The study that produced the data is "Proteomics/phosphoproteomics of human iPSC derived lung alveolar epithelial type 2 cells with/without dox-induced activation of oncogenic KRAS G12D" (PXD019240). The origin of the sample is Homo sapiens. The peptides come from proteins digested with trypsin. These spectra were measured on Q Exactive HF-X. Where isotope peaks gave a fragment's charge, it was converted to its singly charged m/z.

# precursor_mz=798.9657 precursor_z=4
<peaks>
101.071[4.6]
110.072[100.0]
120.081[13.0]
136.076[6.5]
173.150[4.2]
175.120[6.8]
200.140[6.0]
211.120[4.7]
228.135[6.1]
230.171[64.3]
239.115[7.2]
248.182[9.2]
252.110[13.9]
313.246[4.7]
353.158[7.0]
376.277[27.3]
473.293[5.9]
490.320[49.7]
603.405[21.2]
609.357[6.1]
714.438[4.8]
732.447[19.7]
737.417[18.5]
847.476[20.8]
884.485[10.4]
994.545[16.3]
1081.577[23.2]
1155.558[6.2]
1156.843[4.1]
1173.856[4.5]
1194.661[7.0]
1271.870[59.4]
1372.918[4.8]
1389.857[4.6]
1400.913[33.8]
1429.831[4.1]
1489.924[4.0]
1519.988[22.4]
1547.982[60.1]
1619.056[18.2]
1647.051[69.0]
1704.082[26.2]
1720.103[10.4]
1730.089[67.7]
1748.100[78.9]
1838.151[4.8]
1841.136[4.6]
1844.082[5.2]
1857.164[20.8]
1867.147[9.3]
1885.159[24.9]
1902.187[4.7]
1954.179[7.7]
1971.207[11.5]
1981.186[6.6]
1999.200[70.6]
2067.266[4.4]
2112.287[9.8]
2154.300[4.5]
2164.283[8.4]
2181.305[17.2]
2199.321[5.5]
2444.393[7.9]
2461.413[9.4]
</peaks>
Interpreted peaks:
- 376.277: y1 +K[TMT6plex]
- 490.320: y2 +N
- 603.405: y3 +I
- 732.447: y4 +E
- 847.476: y5 +D
- 994.545: y6 +F
- 1081.577: y7 +S
- 1194.661: y8 +L
- 1156.843: b4
- 1271.870: b5 +D
- 1400.913: b6 +E
- 1547.982: b7 +F
- 1647.051: b8 +V
- 1748.100: b9 +T
- 1885.159: b10 +H
- 1999.200: b11 +N
- 2112.287: b12 +L
- 2199.321: b13 +S
- 2461.413: b15 +FD
- 473.293: y2-NH3
- 714.438: y4-H2O
- 1730.089: b9-H2O
- 1867.147: b10-H2O
- 1981.186: b11-H2O
- 2181.305: b13-H2O
- 2444.393: b15-NH3
- 1372.918: a6
- 1519.988: a7
- 1619.056: a8
- 1720.103: a9
- 1857.164: a10
- 1971.207: a11
- 200.140: int(NL-CO)
- 211.120: int(TH-CO)
- 228.135: int(NL)
- 239.115: int(TH)
- 252.110: int(HN)
- 353.158: int(THN)
- 110.072: Imm-H
- 120.081: Imm-F
- 230.171: whole tag
Best match: [TMT6plex]-K[TMT6plex]IK[TMT6plex]VDEFVTHNLSFDEINK[TMT6plex] 0.99
Formula: C135[13C]16H242N30[15N]4O40
Calculated mass: 3191.8366 Da
Mass error: -0.9 ppm
Bonds covered: 15 of 18
Species: Homo sapiens